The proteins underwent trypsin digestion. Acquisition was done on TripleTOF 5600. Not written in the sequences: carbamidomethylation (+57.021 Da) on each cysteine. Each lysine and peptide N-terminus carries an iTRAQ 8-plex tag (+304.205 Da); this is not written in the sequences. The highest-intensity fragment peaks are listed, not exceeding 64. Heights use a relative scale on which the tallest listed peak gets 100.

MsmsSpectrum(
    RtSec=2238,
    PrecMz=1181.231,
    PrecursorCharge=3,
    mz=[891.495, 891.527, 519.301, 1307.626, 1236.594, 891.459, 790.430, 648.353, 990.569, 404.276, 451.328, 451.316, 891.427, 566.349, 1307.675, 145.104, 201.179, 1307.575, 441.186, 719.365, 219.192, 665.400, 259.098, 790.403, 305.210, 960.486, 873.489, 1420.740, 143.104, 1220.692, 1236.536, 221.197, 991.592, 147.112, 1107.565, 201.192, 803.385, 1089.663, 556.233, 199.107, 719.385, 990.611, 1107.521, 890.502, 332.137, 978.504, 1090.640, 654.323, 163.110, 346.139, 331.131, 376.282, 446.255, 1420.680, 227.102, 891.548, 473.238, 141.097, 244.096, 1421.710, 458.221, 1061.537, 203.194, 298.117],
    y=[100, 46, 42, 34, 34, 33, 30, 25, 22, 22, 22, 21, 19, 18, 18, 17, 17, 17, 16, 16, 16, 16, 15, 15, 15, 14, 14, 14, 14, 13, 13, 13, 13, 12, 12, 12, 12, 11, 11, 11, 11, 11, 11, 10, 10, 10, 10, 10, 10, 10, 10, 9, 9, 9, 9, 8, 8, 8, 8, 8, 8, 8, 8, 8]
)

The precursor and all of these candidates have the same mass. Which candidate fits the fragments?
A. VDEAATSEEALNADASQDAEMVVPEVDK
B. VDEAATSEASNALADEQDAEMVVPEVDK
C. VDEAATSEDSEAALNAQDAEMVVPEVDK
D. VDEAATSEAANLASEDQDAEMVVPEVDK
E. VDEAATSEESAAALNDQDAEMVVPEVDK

A, namely VDEAATSEEALNADASQDAEMVVPEVDK. Series b and y, matched ions: 20 for A, 17 for B, 17 for C, 17 for D and 18 for E.

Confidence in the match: 0.99
What each peak is:
m/z 451.316: y1
m/z 566.349: y2
m/z 665.400: y3
m/z 891.495: y5
m/z 446.255: y5 2+
m/z 990.569: y6
m/z 1089.663: y7
m/z 1220.692: y8
m/z 1420.740: y10
m/z 1061.537: y17 2+
m/z 404.276: b1
m/z 519.301: b2
m/z 648.353: b3
m/z 719.385: b4
m/z 790.430: b5
m/z 891.459: b6
m/z 978.504: b7
m/z 1107.565: b8
m/z 1236.594: b9
m/z 1307.626: b10
m/z 873.489: y5-H2O
m/z 960.486: b7-H2O
m/z 376.282: a1
m/z 199.107: internal-PE-CO
m/z 227.102: internal-PE
m/z 305.210: whole tag